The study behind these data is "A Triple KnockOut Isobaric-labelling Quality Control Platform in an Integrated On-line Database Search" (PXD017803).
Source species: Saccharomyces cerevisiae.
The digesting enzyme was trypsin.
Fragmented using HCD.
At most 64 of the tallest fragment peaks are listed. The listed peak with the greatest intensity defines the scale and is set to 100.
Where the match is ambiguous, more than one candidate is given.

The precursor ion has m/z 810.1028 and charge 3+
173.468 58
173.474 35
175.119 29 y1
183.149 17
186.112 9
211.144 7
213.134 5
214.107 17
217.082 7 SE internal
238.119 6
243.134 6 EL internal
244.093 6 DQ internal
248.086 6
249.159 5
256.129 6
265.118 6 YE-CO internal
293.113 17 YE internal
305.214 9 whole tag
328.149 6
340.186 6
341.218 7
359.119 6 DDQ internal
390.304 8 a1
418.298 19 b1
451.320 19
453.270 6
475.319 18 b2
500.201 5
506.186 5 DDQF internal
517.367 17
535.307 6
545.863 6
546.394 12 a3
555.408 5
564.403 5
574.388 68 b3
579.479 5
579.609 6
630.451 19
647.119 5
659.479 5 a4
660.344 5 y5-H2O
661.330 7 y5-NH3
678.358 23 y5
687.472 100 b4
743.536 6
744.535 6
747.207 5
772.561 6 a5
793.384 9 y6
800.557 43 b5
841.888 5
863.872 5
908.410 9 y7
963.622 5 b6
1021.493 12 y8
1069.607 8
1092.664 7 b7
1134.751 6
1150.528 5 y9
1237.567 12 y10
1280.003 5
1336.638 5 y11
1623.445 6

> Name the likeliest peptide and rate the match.
[+304.2054]-LGVLIYEVSELDDQFIDR
How sure: confident

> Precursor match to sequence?
The computed m/z is 810.1019; the error is therefore +1.1 ppm.

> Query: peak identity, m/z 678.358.
m/z 678.358: y5, the last 5 residues (QFIDR), charge 1+.

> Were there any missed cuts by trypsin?
No site was missed.